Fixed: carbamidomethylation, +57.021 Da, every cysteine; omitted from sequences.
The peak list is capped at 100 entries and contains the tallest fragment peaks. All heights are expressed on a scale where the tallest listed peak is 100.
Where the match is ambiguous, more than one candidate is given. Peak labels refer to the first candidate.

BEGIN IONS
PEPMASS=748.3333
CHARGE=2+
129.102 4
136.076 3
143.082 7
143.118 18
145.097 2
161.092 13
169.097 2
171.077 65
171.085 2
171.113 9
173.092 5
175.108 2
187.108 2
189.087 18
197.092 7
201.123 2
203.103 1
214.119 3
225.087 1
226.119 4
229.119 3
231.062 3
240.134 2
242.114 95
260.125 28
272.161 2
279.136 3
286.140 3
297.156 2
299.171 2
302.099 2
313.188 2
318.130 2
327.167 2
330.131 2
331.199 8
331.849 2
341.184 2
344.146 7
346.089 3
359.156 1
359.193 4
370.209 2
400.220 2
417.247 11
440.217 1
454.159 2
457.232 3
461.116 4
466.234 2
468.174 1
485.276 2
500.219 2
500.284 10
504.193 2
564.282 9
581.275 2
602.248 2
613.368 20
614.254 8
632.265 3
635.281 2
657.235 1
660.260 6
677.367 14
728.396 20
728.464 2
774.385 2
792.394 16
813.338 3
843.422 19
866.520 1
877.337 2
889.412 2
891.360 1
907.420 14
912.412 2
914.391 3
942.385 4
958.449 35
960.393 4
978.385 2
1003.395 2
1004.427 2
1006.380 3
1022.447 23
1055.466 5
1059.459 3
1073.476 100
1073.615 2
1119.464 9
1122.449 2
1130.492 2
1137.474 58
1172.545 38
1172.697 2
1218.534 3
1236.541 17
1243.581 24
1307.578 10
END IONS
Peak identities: 417.247 -> y_3 +REL | 564.282 -> y_4 +M[+15.9949] | 677.367 -> y_5 +L | 792.394 -> y_6 +D | 907.420 -> y_7 +D | 1022.447 -> y_8 +D | 1137.474 -> y_9 +D | 1236.541 -> y_10 +V | 1307.578 -> y_11 +A | 189.087 -> b_2 +ST | 260.125 -> b_3 +A | 359.193 -> b_4 +V | 400.220 -> y_3-NH3 | 500.284 -> y_4-CH4SO | 613.368 -> y_5-CH4SO | 728.396 -> y_6-CH4SO | 774.385 -> y_6-H2O | 843.422 -> y_7-CH4SO | 889.412 -> y_7-H2O | 958.449 -> y_8-CH4SO | 1073.476 -> y_9-CH4SO | 1119.464 -> y_9-H2O | 1172.545 -> y_10-CH4SO | 1218.534 -> y_10-H2O | 1243.581 -> y_11-CH4SO | 171.077 -> b_2-H2O | 242.114 -> b_3-H2O | 341.184 -> b_4-H2O | 161.092 -> a_2 | 331.199 -> a_4 | 143.118 -> AV-CO internal | 145.097 -> TA-CO internal | 171.113 -> AV internal | 173.092 -> TA internal | 201.123 -> DL-CO internal | 229.119 -> DL internal | 231.062 -> DD internal | 272.161 -> TAV internal | 286.140 -> AVD internal | 330.131 -> VDD internal | 344.146 -> DDL internal | 346.089 -> DDD internal | 461.116 -> DDDD internal
Best candidate: STAVDDDDLM[+15.9949]REL 99%
Modifications: oxidation on M10
Elemental formula: C59H98N16O27S
Calculated monoisotopic mass: 1494.6508 Da
Share of listed intensity explained: 84%
Backbone bonds with an ion: 9 of 12
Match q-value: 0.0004
Protein match: Charged multivesicular body protein 4b (vps-32.1, Q18886)
Location: 153-165
Precursor neutral mass: 1494.652 Da
Residues whose order the peaks leave open: S1-T2, R11-L13

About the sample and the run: The material is from Caenorhabditis elegans. Experimental condition: strain: syp-4::ha(ie29); gfp::cosa-1(meIs8); genotype: HA-tagged SYP-4, GFP-tagged COSA-1; material: meiotic nuclei from germline; time: young adult (48 hours after L1); medium: peptone-enriched nematode growth medium with E. coli OP50; treatment: bait: anti-HA antibody (SYP-4::HA); extract: anti-HA immunoprecipitation, in-gel digestion. The peptides come from proteins digested with chymotrypsin.